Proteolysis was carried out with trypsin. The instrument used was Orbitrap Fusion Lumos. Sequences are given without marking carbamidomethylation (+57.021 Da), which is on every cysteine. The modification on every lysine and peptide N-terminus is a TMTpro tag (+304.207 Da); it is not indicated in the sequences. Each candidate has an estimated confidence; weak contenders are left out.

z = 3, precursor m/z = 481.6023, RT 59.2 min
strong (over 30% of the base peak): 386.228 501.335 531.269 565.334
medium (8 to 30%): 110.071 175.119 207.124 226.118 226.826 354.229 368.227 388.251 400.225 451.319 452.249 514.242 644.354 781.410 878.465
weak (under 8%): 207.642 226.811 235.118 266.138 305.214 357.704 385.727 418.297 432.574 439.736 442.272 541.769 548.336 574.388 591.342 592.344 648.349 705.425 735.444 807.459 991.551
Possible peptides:
1. M[Oxidation]LPHIPQMR: 0.99
Modifications: oxidation on M1; Molecular formula: C57[13C]7H108N16[15N]2O15S2; Mass error: -0.5 ppm; Cleavages seen: 6 of 8; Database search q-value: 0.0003; Stretches of unproven order: P6-M8
Peak annotations: 110.07 (imm(H)) | 175.12 (y1) | 207.12 (PH-CO internal) | 226.12 (PQ internal) | 235.12 (PH internal) | 266.14 (y4(2+)) | 305.21 (tag ion) | 400.23 (b4(2+)) | 439.74 (y7(2+)) | 452.25 (b1) | 501.34 (b2-CH4SO) | 514.24 (y4-NH3) | 531.27 (y4) | 565.33 (b2) | 644.35 (y5) | 735.44 (b4-CH4SO) | 781.41 (y6) | 878.47 (y7) | 991.55 (y8)